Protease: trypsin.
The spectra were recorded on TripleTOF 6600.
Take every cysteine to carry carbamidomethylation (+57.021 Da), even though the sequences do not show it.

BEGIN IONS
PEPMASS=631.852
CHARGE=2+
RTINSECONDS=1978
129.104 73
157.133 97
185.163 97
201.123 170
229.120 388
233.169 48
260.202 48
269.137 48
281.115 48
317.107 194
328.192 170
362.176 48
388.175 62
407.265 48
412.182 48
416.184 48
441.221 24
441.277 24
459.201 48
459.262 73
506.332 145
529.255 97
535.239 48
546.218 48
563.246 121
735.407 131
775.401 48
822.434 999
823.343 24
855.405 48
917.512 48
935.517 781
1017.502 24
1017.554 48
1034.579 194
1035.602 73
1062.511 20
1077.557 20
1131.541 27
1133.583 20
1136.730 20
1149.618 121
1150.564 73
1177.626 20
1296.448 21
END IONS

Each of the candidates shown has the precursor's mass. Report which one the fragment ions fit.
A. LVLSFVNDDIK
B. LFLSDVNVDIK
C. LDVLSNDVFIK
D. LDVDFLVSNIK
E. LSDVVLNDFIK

C; LDVLSNDVFIK. How many b and y ions match? 2 for A, 2 for B, 11 for C, 6 for D and 4 for E.

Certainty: 0.99
Peaks accounted for:
y7	822.434
y8	935.517
b2	229.120
y9	1034.579
int SND	317.107
a2	201.123
b3	328.192
y4	506.332
y6	735.407
y10	1149.618
y1-H2O	129.104
y8-H2O(2+)	459.262
y2	260.202
y3	407.265
y8-H2O	917.512
y9-NH3	1017.554
b4	441.277